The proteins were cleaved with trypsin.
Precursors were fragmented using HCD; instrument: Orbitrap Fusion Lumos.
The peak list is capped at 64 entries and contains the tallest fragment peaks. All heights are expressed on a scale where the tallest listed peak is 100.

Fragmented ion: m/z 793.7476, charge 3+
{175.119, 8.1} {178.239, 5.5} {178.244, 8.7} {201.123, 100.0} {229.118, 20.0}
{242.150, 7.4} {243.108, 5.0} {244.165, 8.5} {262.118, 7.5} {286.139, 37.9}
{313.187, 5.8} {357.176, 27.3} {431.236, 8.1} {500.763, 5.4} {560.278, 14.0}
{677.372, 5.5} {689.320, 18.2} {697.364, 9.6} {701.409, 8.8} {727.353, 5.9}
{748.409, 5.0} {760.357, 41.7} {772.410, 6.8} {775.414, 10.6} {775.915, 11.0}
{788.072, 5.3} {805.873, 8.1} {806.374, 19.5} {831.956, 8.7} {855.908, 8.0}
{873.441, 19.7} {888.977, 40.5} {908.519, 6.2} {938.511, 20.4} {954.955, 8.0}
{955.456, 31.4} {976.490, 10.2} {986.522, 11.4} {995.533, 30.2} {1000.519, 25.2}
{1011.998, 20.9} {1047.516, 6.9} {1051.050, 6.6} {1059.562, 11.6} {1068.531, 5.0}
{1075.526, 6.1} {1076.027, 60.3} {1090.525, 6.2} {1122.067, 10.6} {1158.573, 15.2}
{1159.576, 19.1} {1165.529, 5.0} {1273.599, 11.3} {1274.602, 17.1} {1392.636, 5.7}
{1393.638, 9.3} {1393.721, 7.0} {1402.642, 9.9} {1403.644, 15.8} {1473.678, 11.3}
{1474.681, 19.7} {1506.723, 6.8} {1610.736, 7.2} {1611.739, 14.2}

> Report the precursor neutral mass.
2378.221 Da, obtained as 3 × (m/z − 1.00728).

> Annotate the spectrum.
{"y1+": 175.119, "y5+": 701.409, "y8+": 1000.519, "y8++": 500.763, "y12+": 1393.721, "y12++": 697.364, "y13++": 775.414, "y14++": 831.956, "y15++": 888.977, "y16++": 938.511, "y17++": 995.533, "y18++": 1059.562, "b2+": 262.118, "b8+": 986.522, "y18-NH3++": 1051.050, "prec-NH3+++": 788.072, "internal-DQL": 357.176, "y13++ iso1": 775.915}

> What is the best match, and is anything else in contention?
FNQNVNLRPPAQPSDQLVWR
Probability: 0.99
Close rivals: n/a

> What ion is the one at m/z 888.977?
The signal at m/z 888.977 corresponds to y15++, namely the last 15 residues (NLRPPAQPSDQLVWR), charge 2+.

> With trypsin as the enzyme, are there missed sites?
It has none.